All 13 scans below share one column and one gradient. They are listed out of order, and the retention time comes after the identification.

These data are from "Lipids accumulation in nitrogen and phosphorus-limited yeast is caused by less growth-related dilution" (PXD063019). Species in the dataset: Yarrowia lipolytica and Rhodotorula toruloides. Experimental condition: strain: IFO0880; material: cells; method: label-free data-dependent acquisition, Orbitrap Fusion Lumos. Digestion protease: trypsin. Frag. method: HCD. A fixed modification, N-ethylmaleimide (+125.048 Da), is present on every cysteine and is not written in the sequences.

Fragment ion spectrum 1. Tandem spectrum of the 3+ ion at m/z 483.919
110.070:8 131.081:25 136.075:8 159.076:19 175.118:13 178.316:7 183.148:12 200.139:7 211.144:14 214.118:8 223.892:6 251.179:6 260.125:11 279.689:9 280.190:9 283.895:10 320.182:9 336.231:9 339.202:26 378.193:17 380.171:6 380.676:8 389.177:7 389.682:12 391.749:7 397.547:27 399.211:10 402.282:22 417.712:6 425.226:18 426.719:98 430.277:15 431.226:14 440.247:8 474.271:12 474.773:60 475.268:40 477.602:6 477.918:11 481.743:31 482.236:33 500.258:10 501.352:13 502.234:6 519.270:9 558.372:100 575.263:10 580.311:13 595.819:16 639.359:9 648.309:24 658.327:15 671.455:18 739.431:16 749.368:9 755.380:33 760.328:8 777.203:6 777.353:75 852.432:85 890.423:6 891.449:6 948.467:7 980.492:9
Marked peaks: 175.118 = y1 +R; 399.211 = y3 +HS; 500.258 = y4 +T; 658.327 = y6 +SA; 755.380 = y7 +P; 378.193 = y7++; 852.432 = y8 +P; 426.719 = y8++; 980.492 = y9 +Q; 595.819 = y11++ +PL; 397.547 = y11+++; 159.076 = b2 +SA; 260.125 = b3 +T; 417.712 = y8-H2O++; 481.743 = y9-H2O++; 482.236 = y9-NH3++; 580.311 = b6-H2O; 131.081 = a2; 477.918 = parent-H2O+++; 339.202 = internal PLQ; 440.247 = internal TPLQ; 110.070 = imm(H)
Proposed sequence: SATPLQPPSATHSR
How sure: 0.99
Apparently also in the isolation window: QRYAEEIGVVRK, charge 3, m/z 483.27; its peaks: 402.282 = y3; 501.352 = y4; 519.270 = b4; 558.372 = y5; 648.309 = b5; 671.455 = y6; 777.353 = b6
Recorded at 28.8 min

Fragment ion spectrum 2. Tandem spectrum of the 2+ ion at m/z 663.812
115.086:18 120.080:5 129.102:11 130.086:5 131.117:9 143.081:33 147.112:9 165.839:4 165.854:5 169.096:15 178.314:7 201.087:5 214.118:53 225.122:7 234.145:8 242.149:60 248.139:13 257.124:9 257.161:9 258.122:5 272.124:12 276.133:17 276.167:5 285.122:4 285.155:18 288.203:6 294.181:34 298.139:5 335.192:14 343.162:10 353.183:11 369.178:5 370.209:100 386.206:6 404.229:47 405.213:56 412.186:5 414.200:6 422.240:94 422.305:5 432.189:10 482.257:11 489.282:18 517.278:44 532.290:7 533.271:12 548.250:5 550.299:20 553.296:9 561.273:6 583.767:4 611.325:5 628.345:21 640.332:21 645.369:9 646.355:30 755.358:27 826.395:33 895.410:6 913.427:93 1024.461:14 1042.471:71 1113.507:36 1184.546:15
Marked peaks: 147.112 = y1 +K; 234.145 = y2 +S; 335.192 = y3 +T; 482.257 = y4 +F; 553.296 = y5 +A; 640.332 = y6 +S; 755.358 = y7 +D; 826.395 = y8 +A; 913.427 = y9 +S; 1042.471 = y10 +E; 1113.507 = y11 +A; 1184.546 = y12 +A; 143.081 = b2 +AA; 214.118 = b3 +A; 285.155 = b4 +A; 414.200 = b5 +E; 129.102 = y1-H2O; 130.086 = y1-NH3; 369.178 = y7-H2O++; 895.410 = y9-H2O; 1024.461 = y10-H2O; 548.250 = y11-H2O++; 583.767 = y12-H2O++; 115.086 = a2; 257.161 = a4; 386.206 = a5; 201.087 = internal AE; 272.124 = internal AAE; 343.162 = internal AAAE; 120.080 = imm(F)
Proposed sequence: AAAAESADSAFTSK
How sure: 0.99
Recorded at 29.7 min

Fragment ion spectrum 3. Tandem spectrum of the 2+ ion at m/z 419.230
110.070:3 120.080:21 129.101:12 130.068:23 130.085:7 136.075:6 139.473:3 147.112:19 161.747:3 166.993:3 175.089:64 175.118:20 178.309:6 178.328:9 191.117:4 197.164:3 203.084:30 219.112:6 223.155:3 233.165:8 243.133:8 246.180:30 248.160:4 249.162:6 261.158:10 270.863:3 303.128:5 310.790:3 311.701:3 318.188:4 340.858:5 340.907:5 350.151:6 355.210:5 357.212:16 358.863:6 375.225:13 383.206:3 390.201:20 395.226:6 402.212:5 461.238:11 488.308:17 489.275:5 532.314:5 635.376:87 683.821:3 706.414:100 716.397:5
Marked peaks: 147.112 = y1 +K; 246.180 = y2 +V; 375.225 = y3 +E; 488.308 = y4 +L; 635.376 = y5 +F; 318.188 = y5++; 706.414 = y6 +A; 203.084 = b2 +MA; 350.151 = b3 +F; 129.101 = y1-H2O; 130.085 = y1-NH3; 357.212 = y3-H2O; 175.089 = a2; 191.117 = internal AF-CO; 219.112 = internal AF; 233.165 = internal FL-CO; 243.133 = internal LE; 261.158 = internal FL; 390.201 = internal FLE; 461.238 = internal AFLE; 120.080 = imm(F)
Proposed sequence: MAFLEVK
How sure: 0.99
Recorded at 56.4 min

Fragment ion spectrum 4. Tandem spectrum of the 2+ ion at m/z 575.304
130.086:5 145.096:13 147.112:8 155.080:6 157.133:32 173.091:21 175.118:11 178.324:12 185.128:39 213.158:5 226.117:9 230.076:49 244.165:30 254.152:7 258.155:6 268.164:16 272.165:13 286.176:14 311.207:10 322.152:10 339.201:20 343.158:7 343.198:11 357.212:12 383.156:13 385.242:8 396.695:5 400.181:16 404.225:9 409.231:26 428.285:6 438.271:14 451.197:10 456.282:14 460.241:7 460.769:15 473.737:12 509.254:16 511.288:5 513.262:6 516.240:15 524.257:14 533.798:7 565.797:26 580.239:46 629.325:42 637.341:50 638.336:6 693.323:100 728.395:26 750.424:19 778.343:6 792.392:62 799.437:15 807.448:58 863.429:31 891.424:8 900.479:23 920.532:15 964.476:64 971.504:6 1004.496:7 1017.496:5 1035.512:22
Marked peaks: 175.118 = y1 +R; 409.231 = y3 +HP; 524.257 = y4 +D; 637.341 = y5 +I; 750.424 = y6 +I; 807.448 = y7 +G; 404.225 = y7++; 920.532 = y8 +L; 460.769 = y8++; 230.076 = b2 +DN; 343.158 = b3 +L; 400.181 = b4 +G; 513.262 = b5 +I; 383.156 = b4-NH3
Proposed sequence: DNLGIIDHPR
How sure: 0.98
Apparently also in the isolation window: IATAVLEEM(+15.99)R, charge 2, m/z 574.80; its peaks: 185.128 = b2; 286.176 = b3; 322.152 = y2; 357.212 = b4; 451.197 = y3; 456.282 = b5; 580.239 = y4; 693.323 = y5; 792.392 = y6; 863.429 = y7; 964.476 = y8; 1035.512 = y9
Recorded at 40.4 min

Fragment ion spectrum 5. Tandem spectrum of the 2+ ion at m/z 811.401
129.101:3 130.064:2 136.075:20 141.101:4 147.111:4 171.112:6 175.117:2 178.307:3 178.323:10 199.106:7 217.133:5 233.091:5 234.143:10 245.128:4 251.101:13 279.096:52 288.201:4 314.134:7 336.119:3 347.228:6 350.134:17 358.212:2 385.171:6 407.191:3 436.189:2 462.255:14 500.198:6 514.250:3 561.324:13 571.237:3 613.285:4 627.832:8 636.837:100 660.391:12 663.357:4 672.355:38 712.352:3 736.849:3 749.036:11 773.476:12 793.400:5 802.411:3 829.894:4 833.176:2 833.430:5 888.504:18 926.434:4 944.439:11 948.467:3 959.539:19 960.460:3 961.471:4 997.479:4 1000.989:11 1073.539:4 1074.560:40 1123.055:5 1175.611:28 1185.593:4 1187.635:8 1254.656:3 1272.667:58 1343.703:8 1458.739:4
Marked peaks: 147.111 = y1 +K; 234.143 = y2 +S; 347.228 = y3 +L; 462.255 = y4 +D; 561.324 = y5 +V; 660.391 = y6 +V; 773.476 = y7 +L; 888.504 = y8 +D; 959.539 = y9 +A; 1074.560 = y10 +D; 1175.611 = y11 +T; 1272.667 = y12 +P; 636.837 = y12++; 1343.703 = y13 +A; 672.355 = y13++; 1458.739 = y14 +D; 279.096 = b2 +YD; 350.134 = b3 +A; 129.101 = y1-H2O; 1254.656 = y12-H2O; 627.832 = y12-H2O++; 251.101 = a2; 171.112 = internal PT-CO; 199.106 = internal PT; 314.134 = internal PTD; 385.171 = internal DAPT; 500.198 = internal PTDAD; 613.285 = internal PTDADL; 136.075 = imm(Y)
Proposed sequence: YDAPTDADLVVDLSK
How sure: 0.99
Recorded at 74.0 min

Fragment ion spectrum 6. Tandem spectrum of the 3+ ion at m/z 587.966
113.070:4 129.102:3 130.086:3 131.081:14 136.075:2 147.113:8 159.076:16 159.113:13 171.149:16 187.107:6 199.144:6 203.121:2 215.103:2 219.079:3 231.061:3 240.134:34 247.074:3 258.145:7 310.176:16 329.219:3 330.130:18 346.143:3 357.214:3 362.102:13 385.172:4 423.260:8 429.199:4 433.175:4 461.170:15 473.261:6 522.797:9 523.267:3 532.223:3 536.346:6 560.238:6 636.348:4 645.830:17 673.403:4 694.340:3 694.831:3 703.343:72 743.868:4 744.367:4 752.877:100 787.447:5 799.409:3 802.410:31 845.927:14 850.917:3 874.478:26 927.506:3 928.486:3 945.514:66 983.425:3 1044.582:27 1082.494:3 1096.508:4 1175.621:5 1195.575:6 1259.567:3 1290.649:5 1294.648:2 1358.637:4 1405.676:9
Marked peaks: 147.113 = y1 +K; 310.176 = y2 +Y; 423.260 = y3 +L; 536.346 = y4 +L; 673.403 = y5 +H; 787.447 = y6 +N; 874.478 = y7 +S; 945.514 = y8 +A; 473.261 = y8++; 1044.582 = y9 +V; 522.797 = y9++; 1175.621 = y10 +M; 1290.649 = y11 +D; 645.830 = y11++; 1405.676 = y12 +D; 703.343 = y12++; 752.877 = y13++ +V; 802.410 = y14++ +V; 845.927 = y15++ +S; 159.076 = b2 +AS; 258.145 = b3 +V; 357.214 = b4 +V; 129.102 = y1-H2O; 130.086 = y1-NH3; 927.506 = y8-H2O; 928.486 = y8-NH3; 694.340 = y12-H2O++; 694.831 = y12-NH3++; 743.868 = y13-H2O++; 744.367 = y13-NH3++; 240.134 = b3-H2O; 131.081 = a2; 329.219 = a4; 159.113 = internal SV-CO; 171.149 = internal VV-CO; 187.107 = internal SV; 199.144 = internal VV; 215.103 = internal VD; 219.079 = internal DM-CO; 231.061 = internal DD; 247.074 = internal DM; 330.130 = internal VDD; 346.143 = internal DMV; 362.102 = internal DDM; 429.199 = internal VVDD; 461.170 = internal VDDM; 136.075 = imm(Y)
Proposed sequence: ASVVDDMVASNHLLYK
How sure: 0.99
Recorded at 65.2 min

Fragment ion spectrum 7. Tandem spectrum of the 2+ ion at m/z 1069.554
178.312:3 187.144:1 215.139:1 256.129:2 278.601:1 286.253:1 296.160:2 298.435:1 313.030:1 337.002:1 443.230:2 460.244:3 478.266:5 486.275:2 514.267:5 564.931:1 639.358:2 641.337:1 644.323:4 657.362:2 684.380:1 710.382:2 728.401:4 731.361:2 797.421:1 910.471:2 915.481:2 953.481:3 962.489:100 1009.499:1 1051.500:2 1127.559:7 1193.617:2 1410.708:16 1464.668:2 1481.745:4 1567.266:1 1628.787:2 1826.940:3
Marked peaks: 460.244 = y4; 644.323 = y6 +PS; 731.361 = y7 +S; 915.481 = y9 +AL; 1127.559 = y11 +PD; 1410.708 = y14 +PSV; 1481.745 = y15 +A; 1628.787 = y16 +F; 1826.940 = y18 +PT; 962.489 = y19++ +P; 215.139 = b2 +TL; 657.362 = b6; 728.401 = b7 +A; 953.481 = y19-H2O++; 639.358 = b6-H2O; 710.382 = b7-H2O; 187.144 = a2; 256.129 = internal APS; 296.160 = internal PPT; 443.230 = internal PPTF; 514.267 = internal PPTFA
Proposed sequence: TLPPTFAPSVPDALSPSPTDK
How sure: 0.99
Recorded at 74.4 min

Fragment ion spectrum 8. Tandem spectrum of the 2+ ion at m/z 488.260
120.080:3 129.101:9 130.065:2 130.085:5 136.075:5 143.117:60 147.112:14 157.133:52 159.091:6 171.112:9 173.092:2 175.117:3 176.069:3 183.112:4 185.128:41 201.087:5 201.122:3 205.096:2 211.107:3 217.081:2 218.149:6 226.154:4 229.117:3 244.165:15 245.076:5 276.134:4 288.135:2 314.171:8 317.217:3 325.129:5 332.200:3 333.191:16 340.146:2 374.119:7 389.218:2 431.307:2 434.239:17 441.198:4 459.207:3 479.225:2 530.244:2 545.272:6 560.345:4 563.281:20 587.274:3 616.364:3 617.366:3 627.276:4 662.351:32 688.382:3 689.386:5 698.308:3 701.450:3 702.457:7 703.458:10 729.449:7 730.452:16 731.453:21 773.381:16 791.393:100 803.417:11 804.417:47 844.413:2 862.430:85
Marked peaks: 147.112 = y1 +K; 333.191 = y2 +W; 434.239 = y3 +T; 563.281 = y4 +E; 662.351 = y5 +V; 791.393 = y6 +E; 862.430 = y7 +A; 185.128 = b2 +LA; 314.171 = b3 +E; 129.101 = y1-H2O; 130.085 = y1-NH3; 545.272 = y4-H2O; 773.381 = y6-H2O; 844.413 = y7-H2O; 157.133 = a2; 173.092 = internal AE-CO; 201.087 = internal AE; 201.122 = internal EV-CO; 211.107 = internal EV-H2O; 229.117 = internal EV; 288.135 = internal TW; 459.207 = internal EVET; 159.091 = imm(W)
Proposed sequence: LAEVETWK
How sure: 0.99
Recorded at 41.2 min

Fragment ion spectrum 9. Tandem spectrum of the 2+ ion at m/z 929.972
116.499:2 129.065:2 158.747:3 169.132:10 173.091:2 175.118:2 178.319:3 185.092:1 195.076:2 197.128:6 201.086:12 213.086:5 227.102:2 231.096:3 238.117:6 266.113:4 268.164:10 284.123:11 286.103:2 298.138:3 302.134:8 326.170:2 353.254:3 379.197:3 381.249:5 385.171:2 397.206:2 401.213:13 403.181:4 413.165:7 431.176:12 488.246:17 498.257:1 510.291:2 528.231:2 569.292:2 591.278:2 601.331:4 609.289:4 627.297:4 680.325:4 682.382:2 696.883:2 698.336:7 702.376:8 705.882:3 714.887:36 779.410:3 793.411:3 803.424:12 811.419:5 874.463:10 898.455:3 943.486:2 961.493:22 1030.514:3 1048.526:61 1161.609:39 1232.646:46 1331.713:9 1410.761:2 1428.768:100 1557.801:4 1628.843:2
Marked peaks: 175.118 = y1 +R; 401.213 = y3 +PE; 488.246 = y4 +S; 601.331 = y5 +L; 702.376 = y6 +T; 803.424 = y7 +T; 874.463 = y8 +A; 961.493 = y9 +S; 1048.526 = y10 +S; 1161.609 = y11 +L; 1232.646 = y12 +A; 1331.713 = y13 +V; 1428.768 = y14 +P; 714.887 = y14++; 1557.801 = y15 +E; 779.410 = y15++; 1628.843 = y16 +A; 231.096 = b2 +ET; 302.134 = b3 +A; 431.176 = b4 +E; 528.231 = b5 +P; 627.297 = b6 +V; 698.336 = b7 +A; 811.419 = b8 +L; 898.455 = b9 +S; 943.486 = y9-H2O; 1030.514 = y10-H2O; 1410.761 = y14-H2O; 705.882 = y14-H2O++; 213.086 = b2-H2O; 284.123 = b3-H2O; 413.165 = b4-H2O; 609.289 = b6-H2O; 680.325 = b7-H2O; 793.411 = b8-H2O; 403.181 = a4; 169.132 = internal PV-CO; 173.091 = internal TA; 185.092 = internal SP; 197.128 = internal PV; 201.086 = internal AE; 227.102 = internal EP; 268.164 = internal PVA; 298.138 = internal AEP; 326.170 = internal EPV; 381.249 = internal PVAL; 397.206 = internal AEPV
Proposed sequence: ETAEPVALSSATTLSPER
How sure: 0.99
Recorded at 57.7 min

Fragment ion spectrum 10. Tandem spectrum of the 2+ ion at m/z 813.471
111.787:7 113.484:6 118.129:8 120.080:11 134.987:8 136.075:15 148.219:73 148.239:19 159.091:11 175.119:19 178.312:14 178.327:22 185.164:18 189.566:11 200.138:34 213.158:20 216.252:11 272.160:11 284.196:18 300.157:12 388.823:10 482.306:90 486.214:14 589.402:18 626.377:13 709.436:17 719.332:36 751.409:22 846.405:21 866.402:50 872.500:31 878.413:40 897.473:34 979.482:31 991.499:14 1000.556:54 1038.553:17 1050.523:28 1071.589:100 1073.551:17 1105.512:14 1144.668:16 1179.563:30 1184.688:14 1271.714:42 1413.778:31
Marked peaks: 175.119 = y1 +R; 482.306 = y4 +PPL; 709.436 = y6 +NL; 872.500 = y7 +Y; 1000.556 = y8 +Q; 1071.589 = y9 +A; 1184.688 = y10 +L; 1271.714 = y11 +S; 1413.778 = y13 +AA; 213.158 = b2 +VL; 284.196 = b3 +A; 626.377 = b7; 185.164 = a2; 272.160 = internal ASL; 136.075 = imm(Y)
Proposed sequence: VLAASLAQYNLPPLR
How sure: 0.99
Recorded at 76.6 min

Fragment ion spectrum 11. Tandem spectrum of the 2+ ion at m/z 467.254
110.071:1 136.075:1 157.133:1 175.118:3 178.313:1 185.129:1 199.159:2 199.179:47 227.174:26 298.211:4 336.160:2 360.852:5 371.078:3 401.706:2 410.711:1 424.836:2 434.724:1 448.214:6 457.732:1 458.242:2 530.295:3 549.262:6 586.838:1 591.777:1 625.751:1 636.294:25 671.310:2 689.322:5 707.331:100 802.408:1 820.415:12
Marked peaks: 175.118 = y1 +R; 448.214 = y4 +GSE; 549.262 = y5 +T; 636.294 = y6 +S; 707.331 = y7 +A; 820.415 = y8 +L; 410.711 = y8++; 227.174 = b2 +LL; 298.211 = b3 +A; 689.322 = y7-H2O; 802.408 = y8-H2O; 401.706 = y8-H2O++; 199.179 = a2; 458.242 = parent-H2O++; 157.133 = internal LA-CO; 185.129 = internal LA
Proposed sequence: LLASTGSER
How sure: 0.99
Recorded at 22.0 min

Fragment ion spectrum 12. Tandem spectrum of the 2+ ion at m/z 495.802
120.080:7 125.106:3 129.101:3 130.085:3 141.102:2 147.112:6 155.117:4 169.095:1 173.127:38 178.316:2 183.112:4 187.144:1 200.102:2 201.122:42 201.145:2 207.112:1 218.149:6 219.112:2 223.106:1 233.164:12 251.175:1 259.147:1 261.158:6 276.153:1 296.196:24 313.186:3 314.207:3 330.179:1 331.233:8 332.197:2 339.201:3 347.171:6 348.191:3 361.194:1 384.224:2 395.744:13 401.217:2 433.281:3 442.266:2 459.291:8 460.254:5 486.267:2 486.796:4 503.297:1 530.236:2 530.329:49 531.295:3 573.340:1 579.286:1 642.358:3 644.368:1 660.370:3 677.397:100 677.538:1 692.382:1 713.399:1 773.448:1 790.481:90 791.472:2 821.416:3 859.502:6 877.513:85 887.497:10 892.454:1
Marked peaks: 147.112 = y1 +K; 218.149 = y2 +A; 331.233 = y3 +L; 459.291 = y4 +Q; 530.329 = y5 +A; 677.397 = y6 +F; 339.201 = y6++; 790.481 = y7 +L; 395.744 = y7++; 877.513 = y8 +S; 201.122 = b2 +LS; 314.207 = b3 +L; 660.370 = b6 +FAQ; 773.448 = b7 +L; 129.101 = y1-H2O; 130.085 = y1-NH3; 442.266 = y4-NH3; 859.502 = y8-H2O; 183.112 = b2-H2O; 296.196 = b3-H2O; 642.358 = b6-H2O; 173.127 = a2; 486.796 = parent-H2O++; 200.102 = internal AQ; 219.112 = internal FA; 233.164 = internal LF-CO; 261.158 = internal LF; 313.186 = internal AQL; 330.179 = internal SLF-H2O; 332.197 = internal LFA; 347.171 = internal FAQ; 348.191 = internal SLF; 384.224 = internal AQLA; 460.254 = internal LFAQ; 120.080 = imm(F)
Proposed sequence: LSLFAQLAK
How sure: 0.99
Recorded at 71.1 min

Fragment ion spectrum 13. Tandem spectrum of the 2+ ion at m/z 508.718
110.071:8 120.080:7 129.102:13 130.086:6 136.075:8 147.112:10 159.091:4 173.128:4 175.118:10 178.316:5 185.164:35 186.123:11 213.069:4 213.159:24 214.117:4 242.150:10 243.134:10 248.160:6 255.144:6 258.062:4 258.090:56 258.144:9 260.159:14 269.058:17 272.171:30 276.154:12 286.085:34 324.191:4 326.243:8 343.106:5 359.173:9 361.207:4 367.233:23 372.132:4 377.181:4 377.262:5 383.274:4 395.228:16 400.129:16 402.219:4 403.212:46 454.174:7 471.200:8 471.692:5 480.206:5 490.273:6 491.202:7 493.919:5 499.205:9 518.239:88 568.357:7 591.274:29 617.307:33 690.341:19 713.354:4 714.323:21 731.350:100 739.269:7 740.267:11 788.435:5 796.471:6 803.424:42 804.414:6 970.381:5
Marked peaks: 175.118 = y1 +R; 272.171 = y2 +P; 403.212 = y3 +M; 518.239 = y4 +D; 617.307 = y5 +V; 731.350 = y6 +N; 480.206 = y7++ +C; 286.085 = b2 +GC; 400.129 = b3 +N; 255.144 = y2-NH3; 714.323 = y6-NH3; 471.200 = y7-H2O++; 471.692 = y7-NH3++; 258.090 = a2; 372.132 = a3; 186.123 = internal NV-CO; 214.117 = internal NV; 343.106 = internal CN
Proposed sequence: GCNVDMPR
How sure: 0.99
Recorded at 42.2 min